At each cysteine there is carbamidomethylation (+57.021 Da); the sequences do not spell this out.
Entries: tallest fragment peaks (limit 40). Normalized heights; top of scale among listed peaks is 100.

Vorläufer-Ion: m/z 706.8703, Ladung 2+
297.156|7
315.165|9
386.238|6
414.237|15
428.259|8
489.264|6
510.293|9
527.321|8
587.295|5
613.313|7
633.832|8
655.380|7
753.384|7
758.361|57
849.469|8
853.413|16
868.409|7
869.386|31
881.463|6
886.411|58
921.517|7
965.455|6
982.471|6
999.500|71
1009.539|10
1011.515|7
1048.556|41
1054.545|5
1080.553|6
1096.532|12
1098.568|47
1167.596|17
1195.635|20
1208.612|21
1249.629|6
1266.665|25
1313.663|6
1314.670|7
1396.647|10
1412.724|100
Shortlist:
* VSQVLQGHAGAFAQ (confidence 99%)
Modified residues: none; Elemental formula: C62H97N19O19; Calculated monoisotopic mass: 1411.7208 Da; Explained intensity: 63%; Backbone bonds with an ion: 10 of 13; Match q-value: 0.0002; Precursor neutral mass: 1411.726 Da; Termini: one end was not made by the enzyme
Peak identities:
297.156|7 "b3-H2O"
315.165|9 "b3"
386.238|6 "?"
414.237|15 "b4"
428.259|8 "?"
489.264|6 "b10²⁺"
510.293|9 "b5-NH3"
527.321|8 "b5"
587.295|5 "?"
613.313|7 "?"
633.832|8 "b13²⁺"
655.380|7 "b6"
753.384|7 "?"
758.361|57 "y8"
849.469|8 "b8"
853.413|16 "?"
868.409|7 "?"
869.386|31 "y9-NH3"
881.463|6 "?"
886.411|58 "y9"
921.517|7 "?"
965.455|6 "?"
982.471|6 "y10-NH3"
999.500|71 "y10"
1009.539|10 "?"
1011.515|7 "?"
1048.556|41 "b11"
1054.545|5 "?"
1080.553|6 "?"
1096.532|12 "?"
1098.568|47 "y11"
1167.596|17 "?"
1195.635|20 "b12"
1208.612|21 "?"
1249.629|6 "b13-NH3"
1266.665|25 "b13"
1313.663|6 "y13"
1314.670|7 "y13+i"
1396.647|10 "?"
1412.724|100 "?"

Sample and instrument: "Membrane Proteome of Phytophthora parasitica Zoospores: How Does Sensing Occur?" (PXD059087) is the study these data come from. The biological material was derived from Phytophthora nicotianae. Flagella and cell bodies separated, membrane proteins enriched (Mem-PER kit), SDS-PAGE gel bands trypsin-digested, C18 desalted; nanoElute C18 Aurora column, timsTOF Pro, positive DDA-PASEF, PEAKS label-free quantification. Recorded for this sample: material: zoospore cell body membrane fraction; time: zoospore stage; medium: V8 liquid medium, then 2% water agar for 7 days, zoospores released in water; extract: membrane-enriched (Mem-PER), SDS-PAGE gel band in-gel tryptic digest. Protein digestion was performed with trypsin. Analysis was carried out on timsTOF Pro.